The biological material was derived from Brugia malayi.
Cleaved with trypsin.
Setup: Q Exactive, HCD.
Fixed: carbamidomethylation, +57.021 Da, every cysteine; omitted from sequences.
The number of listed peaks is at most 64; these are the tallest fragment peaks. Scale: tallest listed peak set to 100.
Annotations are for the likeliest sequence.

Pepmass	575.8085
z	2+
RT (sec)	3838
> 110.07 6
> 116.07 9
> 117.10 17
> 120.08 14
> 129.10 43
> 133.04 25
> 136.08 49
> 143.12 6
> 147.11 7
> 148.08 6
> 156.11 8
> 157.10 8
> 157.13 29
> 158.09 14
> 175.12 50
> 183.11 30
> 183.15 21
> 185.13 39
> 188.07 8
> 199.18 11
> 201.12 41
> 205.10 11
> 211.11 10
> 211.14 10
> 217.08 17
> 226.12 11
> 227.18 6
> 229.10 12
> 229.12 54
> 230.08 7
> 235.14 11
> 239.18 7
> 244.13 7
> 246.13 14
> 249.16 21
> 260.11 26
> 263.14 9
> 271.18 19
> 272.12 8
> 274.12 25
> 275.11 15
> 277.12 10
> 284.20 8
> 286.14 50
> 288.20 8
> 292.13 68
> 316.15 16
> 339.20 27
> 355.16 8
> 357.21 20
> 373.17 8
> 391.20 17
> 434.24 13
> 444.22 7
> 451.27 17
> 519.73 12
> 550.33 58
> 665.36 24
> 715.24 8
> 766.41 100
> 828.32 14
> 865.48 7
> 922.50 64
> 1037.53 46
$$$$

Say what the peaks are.
175.12 -> y1 +R | 288.20 -> y2 +L | 451.27 -> y3 +Y | 550.33 -> y4 +V | 665.36 -> y5 +D | 766.41 -> y6 +T | 865.48 -> y7 +V | 922.50 -> y8 +G | 1037.53 -> y9 +D | 229.12 -> b2 +ID | 286.14 -> b3 +G | 158.09 -> y1-NH3 | 271.18 -> y2-NH3 | 434.24 -> y3-NH3 | 211.11 -> b2-H2O | 201.12 -> a2 | 129.10 -> int GV-CO | 157.10 -> int GV | 217.08 -> int TD | 235.14 -> int VY-CO | 263.14 -> int VY | 272.12 -> int DGV | 316.15 -> int VTD | 373.17 -> int DGVT | 136.08 -> imm Y

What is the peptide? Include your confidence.
IDGVTDVYLR
Estimated probability: 99%
Not ruled out: none

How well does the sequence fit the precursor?
Calculation gives m/z 575.8088, hence an error of -0.5 ppm.

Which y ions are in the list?
y1, y2, y3, y4, y5, y6, y7, y8 and y9.

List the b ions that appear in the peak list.
b2 and b3.